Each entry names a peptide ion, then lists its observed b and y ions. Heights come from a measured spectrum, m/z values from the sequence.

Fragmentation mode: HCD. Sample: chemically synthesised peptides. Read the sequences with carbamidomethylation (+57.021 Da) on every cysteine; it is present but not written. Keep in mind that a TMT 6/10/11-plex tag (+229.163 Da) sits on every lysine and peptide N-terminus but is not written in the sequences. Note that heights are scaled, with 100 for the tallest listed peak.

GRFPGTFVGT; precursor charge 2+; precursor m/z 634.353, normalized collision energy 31
1) mass=120.066;height=7 "y1"
2) mass=177.087;height=11 "y2"
3) mass=276.155;height=3 "y3"
4) mass=372.721;height=2 "b5 2+"
5) mass=423.245;height=16 "b6 2+"
6) mass=443.293;height=11 "b2"
7) mass=496.779;height=85 "b7 2+"
8) mass=546.314;height=100 "b8 2+"
9) mass=574.824;height=71 "b9 2+"
10) mass=590.361;height=8 "b3"
11) mass=678.346;height=11 "y7"
12) mass=744.435;height=2 "b5"
13) mass=825.414;height=4 "y8"
14) mass=845.483;height=11 "b6"
15) mass=981.515;height=2 "y9"
16) mass=992.552;height=34 "b7"
17) mass=1091.620;height=8 "b8"
18) mass=1148.641;height=3 "b9"

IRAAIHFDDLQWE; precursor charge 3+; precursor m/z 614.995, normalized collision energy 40
1) mass=148.060;height=10 "y1"
2) mass=321.218;height=2 "b4 2+"
3) mass=334.140;height=7 "y2"
4) mass=343.254;height=8 "b1"
5) mass=377.760;height=6 "b5 2+"
6) mass=446.290;height=35 "b6 2+"
7) mass=499.355;height=1 "b2"
8) mass=519.824;height=6 "b7 2+"
9) mass=570.393;height=1 "b3"
10) mass=577.338;height=25 "b8 2+"
11) mass=634.851;height=100 "b9 2+"
12) mass=641.430;height=8 "b4"
13) mass=691.393;height=9 "b10 2+"
14) mass=754.514;height=14 "b5"
15) mass=891.573;height=4 "b6"
16) mass=1268.695;height=2 "b9"

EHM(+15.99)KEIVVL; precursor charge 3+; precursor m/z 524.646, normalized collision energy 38
1) mass=132.102;height=14 "y1"
2) mass=231.170;height=28 "y2"
3) mass=248.639;height=24 "b2 2+"
4) mass=322.157;height=31 "b3 2+"
5) mass=359.213;height=17 "b1"
6) mass=496.272;height=34 "b2"
7) mass=500.786;height=14 "b4 2+"
8) mass=565.307;height=100 "b5 2+"
9) mass=621.849;height=65 "b6 2+"
10) mass=671.384;height=34 "b7 2+"
11) mass=720.918;height=3 "b8 2+"

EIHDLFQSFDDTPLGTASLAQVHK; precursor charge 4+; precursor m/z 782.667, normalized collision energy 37
1) mass=257.171;height=5 "y2 2+"
2) mass=305.182;height=12 "b3 2+"
3) mass=306.705;height=2 "y3 2+"
4) mass=359.213;height=8 "b1"
5) mass=362.695;height=100 "b4 2+"
6) mass=370.734;height=1 "y4 2+"
7) mass=376.276;height=30 "y1"
8) mass=406.253;height=6 "y5 2+"
9) mass=419.237;height=55 "b5 2+"
10) mass=462.795;height=1 "y6 2+"
11) mass=472.297;height=12 "b2"
12) mass=484.291;height=3 "y12 3+"
13) mass=492.771;height=20 "b6 2+"
14) mass=506.311;height=6 "y7 2+"
15) mass=513.335;height=53 "y2"
16) mass=541.830;height=5 "y8 2+"
17) mass=556.801;height=22 "b7 2+"
18) mass=600.317;height=10 "b8 2+"
19) mass=609.356;height=11 "b3"
20) mass=612.403;height=20 "y3"
21) mass=620.864;height=15 "y10 2+"
22) mass=677.406;height=8 "y11 2+"
23) mass=724.383;height=37 "b4"
24) mass=725.933;height=35 "y12 2+"
25) mass=731.364;height=6 "b10 2+"
26) mass=740.462;height=15 "y4"
27) mass=776.456;height=6 "y13 2+"
28) mass=788.878;height=12 "b11 2+"
29) mass=811.499;height=26 "y5"
30) mass=837.467;height=25 "b5"
31) mass=839.402;height=8 "b12 2+"
32) mass=891.483;height=3 "y15 2+"
33) mass=924.583;height=9 "y6"
34) mass=944.470;height=1 "b14 2+"
35) mass=984.535;height=18 "b6"
36) mass=1008.534;height=2 "y17 2+"
37) mass=1011.615;height=15 "y7"
38) mass=1082.652;height=10 "y8"
39) mass=1112.594;height=6 "b7"
40) mass=1183.700;height=4 "y9"
41) mass=1199.626;height=2 "b8"
42) mass=1240.721;height=11 "y10"
43) mass=1353.805;height=4 "y11"
44) mass=1450.858;height=5 "y12"
45) mass=1461.721;height=1 "b10"

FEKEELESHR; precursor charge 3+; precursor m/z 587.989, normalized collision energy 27
1) mass=175.119;height=100 "y1"
2) mass=312.178;height=6 "y2"
3) mass=377.239;height=6 "b1"
4) mass=399.210;height=41 "y3"
5) mass=432.273;height=6 "b3 2+"
6) mass=496.794;height=25 "b4 2+"
7) mass=506.281;height=9 "b2"
8) mass=561.316;height=41 "b5 2+"
9) mass=617.858;height=9 "b6 2+"
10) mass=628.843;height=22 "y8 2+"
11) mass=641.337;height=19 "y5"
12) mass=682.379;height=81 "b7 2+"
13) mass=693.365;height=12 "y9 2+"
14) mass=725.895;height=38 "b8 2+"
15) mass=770.379;height=9 "y6"
16) mass=794.425;height=91 "b9 2+"
17) mass=1450.783;height=3 "b8"

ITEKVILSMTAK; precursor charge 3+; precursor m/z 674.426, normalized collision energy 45
1) mass=343.254;height=55 "b1"
2) mass=376.276;height=100 "y1"
3) mass=444.302;height=19 "b2"
4) mass=447.313;height=45 "y2"
5) mass=465.805;height=69 "b4 2+"
6) mass=515.339;height=63 "b5 2+"
7) mass=546.338;height=5 "y8 2+"
8) mass=548.361;height=34 "y3"
9) mass=571.881;height=40 "b6 2+"
10) mass=573.345;height=33 "b3"
11) mass=628.423;height=19 "b7 2+"
12) mass=671.939;height=23 "b8 2+"
13) mass=679.401;height=22 "y4"
14) mass=766.433;height=47 "y5"
15) mass=879.517;height=30 "y6"
16) mass=930.602;height=21 "b4"
17) mass=992.601;height=17 "y7"
18) mass=1029.671;height=13 "b5"
19) mass=1142.755;height=8 "b6"

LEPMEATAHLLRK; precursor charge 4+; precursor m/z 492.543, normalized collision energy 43
1) mass=299.206;height=3 "y5 3+"
2) mass=322.885;height=1 "y6 3+"
3) mass=323.234;height=2 "y3 2+"
4) mass=343.254;height=33 "b1"
5) mass=376.276;height=14 "y1"
6) mass=379.776;height=7 "y4 2+"
7) mass=448.306;height=12 "y5 2+"
8) mass=472.297;height=100 "b2"
9) mass=483.824;height=14 "y6 2+"
10) mass=534.348;height=19 "y7 2+"
11) mass=569.350;height=18 "b3"
12) mass=569.867;height=24 "y8 2+"
13) mass=634.388;height=16 "y9 2+"
14) mass=645.461;height=1 "y3"
15) mass=699.908;height=2 "y10 2+"
16) mass=700.390;height=12 "b4"
17) mass=758.545;height=1 "y4"
18) mass=829.433;height=3 "b5"

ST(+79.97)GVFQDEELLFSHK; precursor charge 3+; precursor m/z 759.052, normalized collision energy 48
1) mass=257.171;height=20 "y2 2+"
2) mass=300.687;height=5 "y3 2+"
3) mass=317.202;height=18 "b1"
4) mass=376.276;height=100 "y1"
5) mass=498.216;height=10 "b2"
6) mass=513.335;height=24 "y2"
7) mass=555.238;height=6 "b3"
8) mass=600.367;height=22 "y3"
9) mass=654.306;height=36 "b4"
10) mass=747.435;height=12 "y4"
11) mass=801.375;height=10 "b5"
12) mass=860.519;height=3 "y5"
13) mass=929.433;height=6 "b6"

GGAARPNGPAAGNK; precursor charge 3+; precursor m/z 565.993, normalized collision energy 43
1) mass=287.192;height=18 "b1"
2) mass=321.698;height=14 "b5 2+"
3) mass=344.213;height=16 "b2"
4) mass=376.276;height=45 "y1"
5) mass=393.737;height=10 "y6 2+"
6) mass=415.250;height=57 "b3"
7) mass=427.246;height=16 "b7 2+"
8) mass=455.756;height=12 "b8 2+"
9) mass=486.287;height=52 "b4"
10) mass=490.319;height=26 "y2"
11) mass=527.796;height=6 "y9 2+"
12) mass=539.801;height=8 "b10 2+"
13) mass=547.340;height=100 "y3"
14) mass=575.320;height=6 "b11 2+"
15) mass=603.831;height=16 "b12 2+"
16) mass=618.377;height=65 "y4"
17) mass=642.388;height=6 "b5"
18) mass=660.852;height=13 "b13 2+"
19) mass=689.414;height=32 "y5"
20) mass=705.394;height=6 "y13 2+"
21) mass=786.467;height=32 "y6"
22) mass=843.489;height=26 "y7"
23) mass=957.531;height=6 "y8"
24) mass=1054.584;height=23 "y9"

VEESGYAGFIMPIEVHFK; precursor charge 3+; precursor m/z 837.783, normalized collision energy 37
1) mass=329.239;height=9 "b1"
2) mass=330.705;height=19 "y3 2+"
3) mass=376.276;height=93 "y1"
4) mass=444.761;height=8 "y5 2+"
5) mass=458.281;height=16 "b2"
6) mass=523.344;height=77 "y2"
7) mass=549.829;height=14 "y7 2+"
8) mass=587.324;height=12 "b3"
9) mass=615.349;height=6 "y8 2+"
10) mass=660.403;height=63 "y3"
11) mass=674.356;height=7 "b4"
12) mass=731.377;height=35 "b5"
13) mass=759.471;height=27 "y4"
14) mass=809.455;height=12 "y12 2+"
15) mass=888.514;height=22 "y5"
16) mass=894.441;height=35 "b6"
17) mass=965.478;height=24 "b7"
18) mass=1001.598;height=11 "y6"
19) mass=1022.499;height=100 "b8"
20) mass=1098.651;height=60 "y7"
21) mass=1169.568;height=70 "b9"
22) mass=1229.691;height=12 "y8"
23) mass=1282.652;height=22 "b10"
24) mass=1413.692;height=16 "b11"

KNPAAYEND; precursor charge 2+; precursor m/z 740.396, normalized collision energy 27
1) mass=248.088;height=12 "y2"
2) mass=377.130;height=4 "y3"
3) mass=435.284;height=28 "b4 2+"
4) mass=470.803;height=45 "b5 2+"
5) mass=540.194;height=7 "y4"
6) mass=552.334;height=43 "b6 2+"
7) mass=587.428;height=10 "b1"
8) mass=611.231;height=2 "y5"
9) mass=616.856;height=100 "b7 2+"
10) mass=673.877;height=66 "b8 2+"
11) mass=701.471;height=17 "b2"
12) mass=779.321;height=12 "y7"
13) mass=869.561;height=7 "b4"
14) mass=893.364;height=3 "y8"
15) mass=940.598;height=13 "b5"
16) mass=1103.661;height=8 "b6"
17) mass=1232.704;height=5 "b7"

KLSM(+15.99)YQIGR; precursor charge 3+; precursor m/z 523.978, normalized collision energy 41
1) mass=175.119;height=100 "y1"
2) mass=232.140;height=22 "y2"
3) mass=294.218;height=59 "b1 2+"
4) mass=345.224;height=19 "y3"
5) mass=350.760;height=28 "b2 2+"
6) mass=394.276;height=69 "b3 2+"
7) mass=467.793;height=29 "b4 2+"
8) mass=473.283;height=17 "y4"
9) mass=549.325;height=12 "b5 2+"
10) mass=587.428;height=9 "b1"
11) mass=613.354;height=10 "b6 2+"
12) mass=636.346;height=38 "y5"
13) mass=700.512;height=3 "b2"
14) mass=787.544;height=5 "b3"
15) mass=983.498;height=2 "y8"

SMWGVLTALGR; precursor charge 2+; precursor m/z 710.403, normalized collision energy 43
1) mass=175.119;height=81 "y1"
2) mass=232.140;height=23 "y2"
3) mass=317.202;height=100 "b1"
4) mass=345.224;height=15 "y3"
5) mass=416.262;height=17 "y4"
6) mass=448.243;height=55 "b2"
7) mass=517.309;height=14 "y5"
8) mass=630.393;height=11 "y6"
9) mass=634.322;height=20 "b3"
10) mass=691.344;height=85 "b4"
11) mass=729.462;height=5 "y7"
12) mass=786.483;height=20 "y8"
13) mass=790.412;height=60 "b5"
14) mass=903.496;height=18 "b6"
15) mass=972.562;height=13 "y9"
16) mass=1004.544;height=6 "b7"
17) mass=1075.581;height=2 "b8"
18) mass=1103.603;height=7 "y10"

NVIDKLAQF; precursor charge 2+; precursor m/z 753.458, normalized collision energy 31
1) mass=166.086;height=2 "y1"
2) mass=294.145;height=3 "y2"
3) mass=344.213;height=21 "b1"
4) mass=443.282;height=26 "b2"
5) mass=514.829;height=22 "b5 2+"
6) mass=556.366;height=17 "b3"
7) mass=571.371;height=57 "b6 2+"
8) mass=606.889;height=76 "b7 2+"
9) mass=670.919;height=100 "b8 2+"
10) mass=835.524;height=52 "y5"
11) mass=950.551;height=21 "y6"
12) mass=1028.651;height=3 "b5"
13) mass=1063.635;height=25 "y7"
14) mass=1141.734;height=4 "b6"
15) mass=1162.703;height=16 "y8"
16) mass=1212.772;height=7 "b7"